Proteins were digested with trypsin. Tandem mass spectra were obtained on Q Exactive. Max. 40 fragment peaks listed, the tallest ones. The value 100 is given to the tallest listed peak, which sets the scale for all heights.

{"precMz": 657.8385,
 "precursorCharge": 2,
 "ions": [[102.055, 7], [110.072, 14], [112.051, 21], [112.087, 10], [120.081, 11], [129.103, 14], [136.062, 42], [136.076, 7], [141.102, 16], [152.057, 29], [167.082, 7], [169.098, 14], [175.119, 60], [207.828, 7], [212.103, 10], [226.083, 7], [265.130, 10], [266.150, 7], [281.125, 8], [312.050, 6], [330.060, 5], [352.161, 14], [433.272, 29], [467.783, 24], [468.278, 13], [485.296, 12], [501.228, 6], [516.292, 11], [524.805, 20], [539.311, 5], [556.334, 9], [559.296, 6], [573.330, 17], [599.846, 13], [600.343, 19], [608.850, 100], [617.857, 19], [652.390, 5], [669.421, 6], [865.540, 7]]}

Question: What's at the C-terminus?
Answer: R = arginine.

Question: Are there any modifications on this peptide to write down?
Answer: Yes - phosphorylation on S4.

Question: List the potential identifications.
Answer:
- APNS[Phospho]PVLAPGRR	0.99

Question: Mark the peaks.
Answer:
* 608.85 = precursor-H3PO4++
* 175.12 = y1
* 433.27 = y8++
* 467.78 = y9-H3PO4++
* 524.81 = y10-H3PO4++
* 573.33 = y11-H3PO4++
* 141.10 = a2
* 352.16 = b4-H3PO4
* 169.10 = b2
* 485.30 = y4
* 112.09 = immonium R-NH3
* 265.13 = b3-H2O
* 212.10 = PN internal
* 556.33 = y5
* 865.54 = y8
* 669.42 = y6
* 539.31 = y5-NH3
* 652.39 = y6-NH3

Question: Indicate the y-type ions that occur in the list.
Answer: y1, y4, y5, y6 and y8.

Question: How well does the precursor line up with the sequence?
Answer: The expected m/z is 657.8375, making the error +1.5 ppm.

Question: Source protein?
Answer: Eukaryotic translation initiation factor 3 subunit J (hcr-1, Q7S931), residues 15 to 26.

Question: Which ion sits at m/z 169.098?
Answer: m/z 169.098, ion b2, the first 2 residues (AP), charge 1+.